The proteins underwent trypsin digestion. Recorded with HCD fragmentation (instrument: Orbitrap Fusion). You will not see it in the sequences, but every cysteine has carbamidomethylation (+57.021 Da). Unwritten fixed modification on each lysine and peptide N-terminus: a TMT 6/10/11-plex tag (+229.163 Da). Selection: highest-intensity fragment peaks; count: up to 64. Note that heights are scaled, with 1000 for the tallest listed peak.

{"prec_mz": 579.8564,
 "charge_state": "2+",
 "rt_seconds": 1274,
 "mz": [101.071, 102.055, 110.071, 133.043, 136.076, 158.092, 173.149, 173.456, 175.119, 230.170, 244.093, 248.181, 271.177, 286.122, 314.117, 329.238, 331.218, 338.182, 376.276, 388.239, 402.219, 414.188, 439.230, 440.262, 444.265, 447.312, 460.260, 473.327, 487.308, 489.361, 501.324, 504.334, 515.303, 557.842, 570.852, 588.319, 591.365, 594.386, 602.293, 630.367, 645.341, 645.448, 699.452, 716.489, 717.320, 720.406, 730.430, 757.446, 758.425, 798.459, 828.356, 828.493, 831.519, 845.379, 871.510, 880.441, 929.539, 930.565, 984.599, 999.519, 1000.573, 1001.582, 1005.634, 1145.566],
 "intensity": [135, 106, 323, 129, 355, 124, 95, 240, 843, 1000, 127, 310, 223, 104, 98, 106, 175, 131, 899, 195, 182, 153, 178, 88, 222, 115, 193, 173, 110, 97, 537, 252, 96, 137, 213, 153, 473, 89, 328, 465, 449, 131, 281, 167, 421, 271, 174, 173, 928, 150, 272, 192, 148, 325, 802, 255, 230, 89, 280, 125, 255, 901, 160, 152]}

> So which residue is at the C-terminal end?
Arginine (R).

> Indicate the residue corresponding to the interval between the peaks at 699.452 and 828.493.
The observed gap, 129.041, agrees with the residue mass of glutamate (E), 129.043.

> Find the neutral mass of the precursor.
Take the m/z, subtract 1.00728, multiply what remains by 2, and you get 1157.698 Da.

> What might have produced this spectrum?
TEQGLLLR
Assignment confidence: 99%
Next best: none close

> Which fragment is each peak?
| m/z | ion |
|---|---|
| 101.071 | immonium Q |
| 102.055 | immonium E |
| 158.092 | y1-NH3 |
| 175.119 | y1 |
| 230.170 | cleaved tag |
| 271.177 | y2-NH3 |
| 331.218 | b1 |
| 460.260 | b2 |
| 570.852 | precursor-H2O 2+ |
| 588.319 | b3 |
| 645.341 | b4 |
| 699.452 | y6 |
| 730.430 | a5 |
| 758.425 | b5 |
| 828.493 | y7 |
| 871.510 | b6 |
| 984.599 | b7 |

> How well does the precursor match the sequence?
Error in ppm: +1.0 (calculated m/z 579.8558).

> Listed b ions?
b1, b2, b3, b4, b5, b6 and b7.

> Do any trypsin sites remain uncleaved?
The peptide contains none.

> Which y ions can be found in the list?
y1, y6 and y7.